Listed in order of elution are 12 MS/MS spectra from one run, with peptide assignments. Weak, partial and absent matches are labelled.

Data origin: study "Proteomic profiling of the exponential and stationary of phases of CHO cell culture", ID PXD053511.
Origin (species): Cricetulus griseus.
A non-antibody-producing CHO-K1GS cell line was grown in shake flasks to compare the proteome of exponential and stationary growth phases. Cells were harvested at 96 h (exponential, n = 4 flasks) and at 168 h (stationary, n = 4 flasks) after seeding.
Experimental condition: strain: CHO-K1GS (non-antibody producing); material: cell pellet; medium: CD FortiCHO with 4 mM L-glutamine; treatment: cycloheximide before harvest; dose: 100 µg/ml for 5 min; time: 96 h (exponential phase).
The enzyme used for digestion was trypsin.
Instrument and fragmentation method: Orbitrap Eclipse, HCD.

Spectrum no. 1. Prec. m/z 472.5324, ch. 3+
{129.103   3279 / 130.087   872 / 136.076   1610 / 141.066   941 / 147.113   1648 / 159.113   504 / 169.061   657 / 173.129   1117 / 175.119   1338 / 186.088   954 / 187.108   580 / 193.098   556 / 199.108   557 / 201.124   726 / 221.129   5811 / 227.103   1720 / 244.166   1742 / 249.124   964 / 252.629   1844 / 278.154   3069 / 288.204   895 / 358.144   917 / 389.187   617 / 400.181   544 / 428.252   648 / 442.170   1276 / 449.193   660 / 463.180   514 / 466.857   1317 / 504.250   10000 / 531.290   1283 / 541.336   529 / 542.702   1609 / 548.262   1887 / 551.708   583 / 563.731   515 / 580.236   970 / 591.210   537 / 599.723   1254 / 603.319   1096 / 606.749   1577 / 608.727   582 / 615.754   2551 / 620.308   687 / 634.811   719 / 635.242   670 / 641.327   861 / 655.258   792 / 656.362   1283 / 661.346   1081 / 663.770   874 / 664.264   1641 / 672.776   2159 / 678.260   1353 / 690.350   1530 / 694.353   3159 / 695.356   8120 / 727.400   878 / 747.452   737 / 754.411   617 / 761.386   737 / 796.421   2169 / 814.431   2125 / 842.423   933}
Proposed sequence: ANAGEESVMNLDK with a calcium ion in place of two protons (+37.947 Da); the site is not settled
Assignment confidence: about even, 40%
Not ruled out: none of these (about even, 60%)
Ion assignments:
129.103	y1-H2O
130.087	y1-NH3
147.113	y1
169.061	b2-NH3
186.088	b2
466.857	p-NH3³⁺
580.236	y10²⁺
606.749	y11-H2O²⁺
615.754	y11²⁺
620.308	y5
663.770	y12-H2O²⁺
664.264	y12-NH3²⁺
672.776	y12²⁺

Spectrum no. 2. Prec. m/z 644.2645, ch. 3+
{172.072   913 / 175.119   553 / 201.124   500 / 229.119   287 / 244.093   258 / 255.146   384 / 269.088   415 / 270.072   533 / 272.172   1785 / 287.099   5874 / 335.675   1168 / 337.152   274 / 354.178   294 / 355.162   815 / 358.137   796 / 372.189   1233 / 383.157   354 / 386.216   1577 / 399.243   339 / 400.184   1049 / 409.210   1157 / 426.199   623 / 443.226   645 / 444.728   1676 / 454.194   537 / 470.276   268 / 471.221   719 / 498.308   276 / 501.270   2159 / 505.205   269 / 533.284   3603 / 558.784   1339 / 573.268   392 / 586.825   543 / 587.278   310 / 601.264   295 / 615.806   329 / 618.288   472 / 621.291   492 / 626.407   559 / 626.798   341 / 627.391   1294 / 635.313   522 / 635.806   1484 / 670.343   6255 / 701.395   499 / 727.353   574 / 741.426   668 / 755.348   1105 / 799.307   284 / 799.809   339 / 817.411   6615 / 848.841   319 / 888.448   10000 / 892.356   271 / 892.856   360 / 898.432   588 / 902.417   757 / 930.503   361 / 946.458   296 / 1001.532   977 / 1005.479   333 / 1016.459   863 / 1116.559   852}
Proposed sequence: FSVC(cam)VLGDQQHC(cam)DEAK with a calcium ion in place of two protons (+37.947 Da); the site is not settled
Assignment confidence: about even, 40%
Not ruled out: none of these (about even, 60%)
Ion assignments:
201.124	y2-NH3
799.307	y13²⁺
799.809	y13²⁺+i
848.841	y14²⁺
892.356	y15²⁺
892.856	y15²⁺+i

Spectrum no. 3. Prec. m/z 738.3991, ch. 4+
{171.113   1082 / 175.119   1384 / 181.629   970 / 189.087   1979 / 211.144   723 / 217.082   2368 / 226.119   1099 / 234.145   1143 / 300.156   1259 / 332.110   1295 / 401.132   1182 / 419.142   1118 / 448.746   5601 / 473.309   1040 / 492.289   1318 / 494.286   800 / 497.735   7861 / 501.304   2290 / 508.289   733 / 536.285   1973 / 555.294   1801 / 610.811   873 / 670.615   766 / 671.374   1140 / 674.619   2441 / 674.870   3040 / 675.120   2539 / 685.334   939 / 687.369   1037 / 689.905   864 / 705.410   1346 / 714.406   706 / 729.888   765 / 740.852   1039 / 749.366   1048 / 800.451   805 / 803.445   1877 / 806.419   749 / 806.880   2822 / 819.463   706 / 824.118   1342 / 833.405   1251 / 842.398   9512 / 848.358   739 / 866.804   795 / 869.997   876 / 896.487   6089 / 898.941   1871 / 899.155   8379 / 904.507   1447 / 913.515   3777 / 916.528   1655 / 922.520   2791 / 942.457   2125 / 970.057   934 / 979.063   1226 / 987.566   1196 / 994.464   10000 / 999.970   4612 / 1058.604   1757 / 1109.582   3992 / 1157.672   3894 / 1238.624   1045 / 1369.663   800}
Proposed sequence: AVEVHPAVIAAVKPLSSSSIPQES(ph)PTKK
Assignment confidence: highly likely, 85%
Not ruled out: none of these (less likely, 15%)
Ion assignments:
171.113	b2
211.144	internal-PL
226.119	internal-PQ
300.156	b3
448.746	y8-H3PO4²⁺
473.309	y4
494.286	b10²⁺
497.735	y8²⁺
508.289	a5
536.285	b5
671.374	y6-H3PO4
803.445	b8
833.405	y15²⁺
869.997	b18-H2O²⁺
896.487	y8-H3PO4
913.515	b19-H2O²⁺
916.528	b9
922.520	b19²⁺
970.057	b20-H2O²⁺
979.063	b20²⁺
987.566	b10
994.464	y8
1058.604	b11
1157.672	b12

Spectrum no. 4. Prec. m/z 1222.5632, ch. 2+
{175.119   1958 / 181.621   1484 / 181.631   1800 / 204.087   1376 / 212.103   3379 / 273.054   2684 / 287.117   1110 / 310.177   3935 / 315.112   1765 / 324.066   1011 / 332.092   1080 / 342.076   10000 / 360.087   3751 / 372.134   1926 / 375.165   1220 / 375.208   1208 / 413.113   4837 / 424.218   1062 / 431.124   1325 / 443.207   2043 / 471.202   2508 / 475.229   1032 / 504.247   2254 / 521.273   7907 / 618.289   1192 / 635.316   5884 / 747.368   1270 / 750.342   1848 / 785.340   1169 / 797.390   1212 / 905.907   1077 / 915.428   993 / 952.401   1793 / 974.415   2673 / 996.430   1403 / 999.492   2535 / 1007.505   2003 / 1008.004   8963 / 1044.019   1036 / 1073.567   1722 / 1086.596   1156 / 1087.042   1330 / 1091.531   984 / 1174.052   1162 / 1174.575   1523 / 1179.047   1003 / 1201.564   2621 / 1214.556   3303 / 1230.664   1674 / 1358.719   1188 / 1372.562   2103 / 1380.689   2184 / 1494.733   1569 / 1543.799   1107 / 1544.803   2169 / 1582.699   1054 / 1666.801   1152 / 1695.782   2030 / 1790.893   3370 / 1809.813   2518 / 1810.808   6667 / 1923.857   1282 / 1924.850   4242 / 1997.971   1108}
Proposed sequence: C(pyrocam)ESAPGC(cam)GVWQRPLIDNPNYK
Assignment confidence: more likely than not, 75%
Not ruled out: none of these (less likely, 25%)
Ion assignments:
273.054	b2
310.177	y2
315.112	internal-PGC(cam)
332.092	a3
342.076	b3-H2O
360.087	b3
372.134	internal-PGC(cam)G
375.165	internal-PNY
413.113	b4-H2O
424.218	y3
431.124	b4
471.202	internal-PGC(cam)GV
504.247	y4-NH3
521.273	y4
618.289	y5-NH3
635.316	y5
750.342	y6
1007.505	y17²⁺
1073.567	y9
1543.799	y12
1809.813	b16
1923.857	b17

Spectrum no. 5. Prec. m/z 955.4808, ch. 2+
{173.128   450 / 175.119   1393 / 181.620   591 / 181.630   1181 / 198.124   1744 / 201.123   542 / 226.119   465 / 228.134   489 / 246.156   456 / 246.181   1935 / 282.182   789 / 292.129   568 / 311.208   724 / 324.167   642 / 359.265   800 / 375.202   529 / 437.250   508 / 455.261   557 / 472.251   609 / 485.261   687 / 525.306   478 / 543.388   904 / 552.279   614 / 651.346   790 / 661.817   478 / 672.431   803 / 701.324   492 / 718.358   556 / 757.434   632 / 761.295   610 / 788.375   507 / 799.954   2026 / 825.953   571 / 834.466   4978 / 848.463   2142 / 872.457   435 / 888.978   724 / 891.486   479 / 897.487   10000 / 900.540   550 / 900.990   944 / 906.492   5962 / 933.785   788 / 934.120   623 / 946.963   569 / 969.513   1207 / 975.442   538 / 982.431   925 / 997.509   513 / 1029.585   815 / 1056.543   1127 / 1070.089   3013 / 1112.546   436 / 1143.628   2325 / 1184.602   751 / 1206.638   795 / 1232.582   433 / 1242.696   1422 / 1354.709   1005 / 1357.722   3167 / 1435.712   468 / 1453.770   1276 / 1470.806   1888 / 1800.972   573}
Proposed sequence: GSS(ph)KLDVNEEVEALIVK
Assignment confidence: more likely than not, 70%
Not ruled out: GS(ph)SKLDVNEEVEALIVK (less likely, 15%); none of these (less likely, 15%)
The peaks do not settle the modification site.
Ion assignments (best match):
246.181	y2
359.265	y3
455.261	b5-H3PO4
543.388	y5
672.431	y6
799.954	y14²⁺
834.466	y15-H3PO4²⁺
900.540	y8
906.492	p-H3PO4²⁺
946.963	p-NH3²⁺
1029.585	y9
1143.628	y10
1242.696	y11
1357.722	y12
1453.770	y13-NH3
1470.806	y13

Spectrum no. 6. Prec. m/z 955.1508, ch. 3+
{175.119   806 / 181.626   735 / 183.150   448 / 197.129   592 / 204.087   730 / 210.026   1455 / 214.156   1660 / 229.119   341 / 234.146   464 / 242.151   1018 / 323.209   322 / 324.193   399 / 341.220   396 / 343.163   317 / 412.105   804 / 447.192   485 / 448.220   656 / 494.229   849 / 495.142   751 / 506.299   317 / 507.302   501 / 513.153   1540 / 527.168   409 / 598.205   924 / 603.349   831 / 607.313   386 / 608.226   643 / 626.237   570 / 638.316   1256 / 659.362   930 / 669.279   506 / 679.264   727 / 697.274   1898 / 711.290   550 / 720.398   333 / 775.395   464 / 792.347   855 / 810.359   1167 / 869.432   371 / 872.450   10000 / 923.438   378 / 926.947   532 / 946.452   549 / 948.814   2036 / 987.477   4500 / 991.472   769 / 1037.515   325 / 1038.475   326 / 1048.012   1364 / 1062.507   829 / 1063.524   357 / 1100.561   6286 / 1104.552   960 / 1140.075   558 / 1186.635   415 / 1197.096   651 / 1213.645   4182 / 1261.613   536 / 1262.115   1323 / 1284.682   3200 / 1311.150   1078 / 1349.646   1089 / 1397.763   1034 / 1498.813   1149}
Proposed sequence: QIVENALLEDSTTEEKNIDIIMESK picked at isotope +1
Assignment confidence: almost certain, 99%
Ion assignments:
214.156	a2
234.146	y2
242.151	b2
323.209	b3-H2O
324.193	b3-NH3
341.220	b3
343.163	internal-VEN
494.229	y4
607.313	y5
638.316	b6-NH3
720.398	y6
775.395	y13²⁺
869.432	y15²⁺
926.947	y16²⁺
948.814	p-H2O³⁺
991.472	y17²⁺
1048.012	y18²⁺
1104.552	y19²⁺
1140.075	y20²⁺
1197.096	y21²⁺
1261.613	y22²⁺
1262.115	y22²⁺+i
1311.150	y23²⁺

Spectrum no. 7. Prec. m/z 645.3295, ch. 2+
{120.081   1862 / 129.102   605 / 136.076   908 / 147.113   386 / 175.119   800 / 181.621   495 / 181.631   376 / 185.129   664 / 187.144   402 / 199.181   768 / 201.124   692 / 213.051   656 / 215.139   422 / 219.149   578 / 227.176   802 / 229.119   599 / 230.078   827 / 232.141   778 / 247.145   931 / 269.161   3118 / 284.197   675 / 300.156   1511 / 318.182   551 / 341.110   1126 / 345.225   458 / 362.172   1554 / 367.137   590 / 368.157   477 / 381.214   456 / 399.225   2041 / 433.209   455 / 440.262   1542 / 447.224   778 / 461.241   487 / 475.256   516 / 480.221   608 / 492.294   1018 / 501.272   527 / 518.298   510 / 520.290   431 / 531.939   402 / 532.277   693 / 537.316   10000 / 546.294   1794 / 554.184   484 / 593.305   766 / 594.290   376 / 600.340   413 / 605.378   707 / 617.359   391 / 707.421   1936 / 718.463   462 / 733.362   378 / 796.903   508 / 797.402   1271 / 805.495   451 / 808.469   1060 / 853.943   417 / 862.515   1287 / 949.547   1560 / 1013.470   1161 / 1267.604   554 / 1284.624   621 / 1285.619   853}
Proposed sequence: DNQ(-nh3)SGSLLFIGR
Assignment confidence: about even, 55%
Not ruled out: DN(-nh3)QSGSLLFIGR (less likely, 20%); none of these (less likely, 25%)
The peaks do not settle the modification site.
Ion assignments (best match):
120.081	imm F
175.119	y1
213.051	b2-NH3
230.078	b2
232.141	y2
318.182	internal-FIG
341.110	b3
345.225	y3
492.294	y4
554.184	b6-H2O
605.378	y5
718.463	y6
805.495	y7
862.515	y8
949.547	y9

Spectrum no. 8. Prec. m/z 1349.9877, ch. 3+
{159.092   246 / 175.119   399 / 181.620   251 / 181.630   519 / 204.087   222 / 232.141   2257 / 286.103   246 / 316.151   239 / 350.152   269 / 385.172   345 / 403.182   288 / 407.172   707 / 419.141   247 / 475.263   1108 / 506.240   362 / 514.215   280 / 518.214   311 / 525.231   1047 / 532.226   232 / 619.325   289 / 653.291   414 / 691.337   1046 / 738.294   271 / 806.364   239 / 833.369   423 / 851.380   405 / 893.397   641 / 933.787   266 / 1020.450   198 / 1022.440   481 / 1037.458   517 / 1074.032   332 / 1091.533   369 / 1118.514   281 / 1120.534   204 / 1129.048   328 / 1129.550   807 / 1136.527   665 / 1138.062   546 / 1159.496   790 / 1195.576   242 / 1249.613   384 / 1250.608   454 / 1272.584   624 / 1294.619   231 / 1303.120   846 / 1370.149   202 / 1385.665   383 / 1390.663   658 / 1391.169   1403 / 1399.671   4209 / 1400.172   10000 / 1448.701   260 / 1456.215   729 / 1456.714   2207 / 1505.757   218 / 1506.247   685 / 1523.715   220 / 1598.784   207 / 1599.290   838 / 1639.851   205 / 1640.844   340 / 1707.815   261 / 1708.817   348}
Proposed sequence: LDSSEVGYWVLPPSQDQPLVEANHLLHESDTDKDGR picked at isotope +1
Assignment confidence: about even, 40%
Not ruled out: LDSSEVGYWVLPPSQDQPLVEAN(deam)HLLHESDTDKDGR (less likely, 30%); none of these (less likely, 30%)
Either deamidation, or the instrument picked a heavier isotope.
Ion assignments (best match):
159.092	imm W
175.119	y1
232.141	y2
316.151	b3
350.152	internal-YW
385.172	b4-H2O
403.182	b4
407.172	internal-GYW
419.141	internal-DSSE
475.263	y4
506.240	internal-VGYW
514.215	b5-H2O
525.231	internal-PPSQD
532.226	b5
653.291	internal-PPSQDQ
691.337	y6
806.364	y7
833.369	b8-H2O
851.380	b8
893.397	y8
1022.440	y9
1037.458	b9
1118.514	b10-H2O
1129.048	y20-NH3²⁺
1129.550	y20-NH3²⁺+i
1136.527	b10
1159.496	y10
1249.613	b11
1250.608	b11+i
1272.584	y11
1385.665	y12
1390.663	y25-H2O²⁺
1391.169	y25-NH3²⁺
1399.671	y25²⁺
1400.172	y25²⁺+i
1456.215	y26²⁺
1456.714	y26²⁺+i
1505.757	y27²⁺
1506.247	y27²⁺+i
1598.784	y28²⁺
1599.290	y28²⁺+i
1707.815	y15
1708.817	y30²⁺

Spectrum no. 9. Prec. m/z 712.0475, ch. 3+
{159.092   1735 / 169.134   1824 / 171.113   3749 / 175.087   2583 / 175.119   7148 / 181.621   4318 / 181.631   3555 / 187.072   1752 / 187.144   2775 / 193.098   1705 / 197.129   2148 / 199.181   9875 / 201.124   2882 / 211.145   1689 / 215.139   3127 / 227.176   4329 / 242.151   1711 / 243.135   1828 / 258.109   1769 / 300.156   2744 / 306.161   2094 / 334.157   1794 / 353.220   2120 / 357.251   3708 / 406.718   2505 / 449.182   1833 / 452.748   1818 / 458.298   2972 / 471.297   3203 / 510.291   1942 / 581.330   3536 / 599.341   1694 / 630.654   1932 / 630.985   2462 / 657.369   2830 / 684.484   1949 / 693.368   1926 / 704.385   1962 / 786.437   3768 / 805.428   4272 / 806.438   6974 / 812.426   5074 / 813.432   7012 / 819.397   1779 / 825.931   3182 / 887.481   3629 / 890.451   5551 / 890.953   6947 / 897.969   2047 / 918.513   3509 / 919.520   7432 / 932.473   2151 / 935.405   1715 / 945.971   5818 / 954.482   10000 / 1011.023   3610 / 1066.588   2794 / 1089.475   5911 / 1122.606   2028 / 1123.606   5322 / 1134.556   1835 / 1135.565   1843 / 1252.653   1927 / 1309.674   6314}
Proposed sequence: ILQEAQNLMALTNVDTPLK with a sodium ion in place of a proton (+21.982 Da) (unlocalised)
Assignment confidence: highly likely, 90%
Ion assignments:
199.181	a2
227.176	b2
357.251	y3
458.298	y4
786.437	y7
819.397	b7
887.481	y8
890.451	y16²⁺
890.953	y16²⁺+i
945.971	y17-NH3²⁺
954.482	y17²⁺
1011.023	y18²⁺
1134.556	b10
1135.565	b10+i

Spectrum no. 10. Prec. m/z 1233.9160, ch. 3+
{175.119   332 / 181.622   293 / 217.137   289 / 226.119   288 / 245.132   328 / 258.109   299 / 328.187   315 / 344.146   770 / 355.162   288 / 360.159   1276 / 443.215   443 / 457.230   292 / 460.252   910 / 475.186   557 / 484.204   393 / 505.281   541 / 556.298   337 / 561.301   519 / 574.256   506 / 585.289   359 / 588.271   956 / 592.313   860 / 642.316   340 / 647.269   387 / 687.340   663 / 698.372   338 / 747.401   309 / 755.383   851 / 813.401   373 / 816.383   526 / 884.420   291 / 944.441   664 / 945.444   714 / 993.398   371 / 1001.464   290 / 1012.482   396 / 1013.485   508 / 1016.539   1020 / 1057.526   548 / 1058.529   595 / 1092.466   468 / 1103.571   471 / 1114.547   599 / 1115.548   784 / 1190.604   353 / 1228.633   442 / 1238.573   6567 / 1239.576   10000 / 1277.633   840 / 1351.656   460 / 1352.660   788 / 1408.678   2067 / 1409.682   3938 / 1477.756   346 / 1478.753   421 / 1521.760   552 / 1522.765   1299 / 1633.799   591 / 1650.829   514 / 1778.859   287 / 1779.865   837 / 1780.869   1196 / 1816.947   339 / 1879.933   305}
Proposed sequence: DMSASEGASPASLMAMGTTSPQLSLSSSPTASVTPSTR picked at isotope +1
Assignment confidence: about even, 60%
Not ruled out: none of these (about even, 40%)
Ion assignments:
175.119	y1
258.109	internal-EGA
460.252	y4
561.301	y5
747.401	y7
1016.539	y10
1103.571	y11
1190.604	y12
1277.633	y13
1477.756	y15
1478.753	y15+i

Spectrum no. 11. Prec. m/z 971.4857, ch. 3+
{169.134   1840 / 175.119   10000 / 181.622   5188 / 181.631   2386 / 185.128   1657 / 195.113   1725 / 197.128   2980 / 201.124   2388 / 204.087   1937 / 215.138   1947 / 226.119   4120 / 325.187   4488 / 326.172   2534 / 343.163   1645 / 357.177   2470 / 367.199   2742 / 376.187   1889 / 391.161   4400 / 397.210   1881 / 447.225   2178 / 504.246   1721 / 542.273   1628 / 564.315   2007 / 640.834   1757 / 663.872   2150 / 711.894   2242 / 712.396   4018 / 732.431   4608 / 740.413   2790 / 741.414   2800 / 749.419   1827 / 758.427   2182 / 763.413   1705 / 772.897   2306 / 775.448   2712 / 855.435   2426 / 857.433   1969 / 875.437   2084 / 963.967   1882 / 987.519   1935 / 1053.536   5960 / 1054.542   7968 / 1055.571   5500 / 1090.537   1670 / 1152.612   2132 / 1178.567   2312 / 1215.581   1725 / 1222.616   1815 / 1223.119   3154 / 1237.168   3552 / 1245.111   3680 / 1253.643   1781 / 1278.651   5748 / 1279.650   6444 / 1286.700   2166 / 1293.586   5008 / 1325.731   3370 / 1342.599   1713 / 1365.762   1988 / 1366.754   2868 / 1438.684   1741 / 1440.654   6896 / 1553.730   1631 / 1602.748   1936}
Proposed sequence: FDIALAAGDIPVQYC(cam)PQPTN(deam)GVVYFR
Assignment confidence: highly likely, 90%
Ion assignments:
175.119	y1
376.187	b3
447.225	b4
740.413	y6
855.435	y7
987.519	b10
1053.536	y9
1278.651	y11
1279.650	y11+i
1438.684	y12

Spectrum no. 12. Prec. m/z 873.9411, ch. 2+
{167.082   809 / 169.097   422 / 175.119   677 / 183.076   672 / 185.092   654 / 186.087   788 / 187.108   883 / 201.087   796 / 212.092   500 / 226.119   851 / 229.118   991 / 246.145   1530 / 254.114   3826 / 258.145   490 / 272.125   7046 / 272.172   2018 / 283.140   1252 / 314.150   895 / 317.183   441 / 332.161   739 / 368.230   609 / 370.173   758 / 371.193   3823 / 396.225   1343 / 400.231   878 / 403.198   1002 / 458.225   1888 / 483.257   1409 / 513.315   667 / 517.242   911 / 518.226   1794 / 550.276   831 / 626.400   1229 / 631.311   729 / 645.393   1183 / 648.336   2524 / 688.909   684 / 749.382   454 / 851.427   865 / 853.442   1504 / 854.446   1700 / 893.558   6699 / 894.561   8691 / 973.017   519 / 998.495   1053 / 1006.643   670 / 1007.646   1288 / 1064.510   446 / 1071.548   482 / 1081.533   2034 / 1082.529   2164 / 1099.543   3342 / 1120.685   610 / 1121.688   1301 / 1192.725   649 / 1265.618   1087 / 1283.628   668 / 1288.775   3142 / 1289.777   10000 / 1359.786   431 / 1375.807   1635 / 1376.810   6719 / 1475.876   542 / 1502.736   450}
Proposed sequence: LPGINSGPDFTPSFANL
Assignment confidence: highly likely, 90%
Specificity: one end was not made by the enzyme
Ion assignments:
229.118	y2-NH3
246.145	y2
317.183	y3
631.311	y6-NH3
648.336	y6
749.382	y7
851.427	b9
998.495	b10
1071.548	a11
1081.533	b11-H2O
1082.529	b11-H2O+i
1099.543	b11
1265.618	b13-H2O
1283.628	b13